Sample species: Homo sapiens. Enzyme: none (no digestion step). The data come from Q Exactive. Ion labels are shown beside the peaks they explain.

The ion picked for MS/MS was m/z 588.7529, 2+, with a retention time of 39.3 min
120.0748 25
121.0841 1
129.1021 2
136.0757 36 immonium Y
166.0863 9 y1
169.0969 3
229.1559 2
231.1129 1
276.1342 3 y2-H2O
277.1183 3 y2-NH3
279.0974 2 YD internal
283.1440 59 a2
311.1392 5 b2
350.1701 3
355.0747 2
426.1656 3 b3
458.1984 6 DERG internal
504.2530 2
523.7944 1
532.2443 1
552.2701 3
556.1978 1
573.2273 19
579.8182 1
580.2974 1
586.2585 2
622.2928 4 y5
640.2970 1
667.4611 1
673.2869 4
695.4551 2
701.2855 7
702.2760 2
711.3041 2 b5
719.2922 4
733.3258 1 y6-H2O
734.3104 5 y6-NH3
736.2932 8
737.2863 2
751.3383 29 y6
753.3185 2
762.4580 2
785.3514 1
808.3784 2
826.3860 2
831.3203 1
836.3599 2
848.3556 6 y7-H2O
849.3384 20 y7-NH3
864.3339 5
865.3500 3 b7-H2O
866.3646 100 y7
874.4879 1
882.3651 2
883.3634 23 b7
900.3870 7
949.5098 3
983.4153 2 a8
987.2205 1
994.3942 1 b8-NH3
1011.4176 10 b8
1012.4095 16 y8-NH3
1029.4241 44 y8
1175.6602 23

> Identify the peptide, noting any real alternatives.
FYDERGDQF (confidence 99%)

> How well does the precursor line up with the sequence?
theoretical_mz=588.7515; error=+2.5 ppm.

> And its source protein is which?
Calcium/calmodulin-dependent protein kinase type IV (CAMK4, Q16566), residues 241 to 249.

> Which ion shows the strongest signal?
Peak m/z 866.3646 -> y7: the last 7 residues (DERGDQF), charge 1+.